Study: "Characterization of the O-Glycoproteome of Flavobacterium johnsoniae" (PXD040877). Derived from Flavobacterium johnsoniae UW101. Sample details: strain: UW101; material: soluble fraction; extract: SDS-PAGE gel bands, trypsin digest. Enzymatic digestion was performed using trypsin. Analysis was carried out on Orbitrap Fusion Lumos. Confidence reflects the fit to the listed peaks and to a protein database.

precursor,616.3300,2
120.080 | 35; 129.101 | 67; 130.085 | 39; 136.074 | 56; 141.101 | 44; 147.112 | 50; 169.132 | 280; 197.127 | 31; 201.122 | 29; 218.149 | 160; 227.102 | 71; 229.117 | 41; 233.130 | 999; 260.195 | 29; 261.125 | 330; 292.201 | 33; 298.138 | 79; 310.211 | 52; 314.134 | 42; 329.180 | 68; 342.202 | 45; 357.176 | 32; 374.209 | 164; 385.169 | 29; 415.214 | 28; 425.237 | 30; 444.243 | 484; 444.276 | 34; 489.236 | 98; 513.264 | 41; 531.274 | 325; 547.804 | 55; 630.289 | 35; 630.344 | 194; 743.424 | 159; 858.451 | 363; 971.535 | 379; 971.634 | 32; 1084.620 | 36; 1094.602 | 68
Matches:
  M[Oxidation]ILDIVSPEAK: firm
PTMs: oxidation on M1
Error: -6.1 ppm
Share of listed intensity explained: 86%
Taxon: Flavobacterium johnsoniae
Precursor neutral mass: 1230.645 Da
Order not shown by the fragments: P8-E9
Fragment ions: 147.112 is y1 | 218.149 is y2 | 444.243 is y4 | 531.274 is y5 | 630.344 is y6 | 743.424 is y7 | 858.451 is y8 | 971.535 is y9 | 1084.620 is y10 | 261.125 is b2 | 374.209 is b3 | 489.236 is b4 | 129.101 is y1-H2O | 130.085 is y1-NH3 | 201.122 is y2-NH3 | 329.180 is y3-H2O | 513.264 is y5-H2O | 197.127 is b2-CH4SO | 310.211 is b3-CH4SO | 425.237 is b4-CH4SO | 233.130 is a2 | 227.102 is PE internal | 229.117 is LD internal | 298.138 is PEA internal | 314.134 is SPE internal | 342.202 is ILD internal | 385.169 is SPEA internal | 415.214 is DIVS internal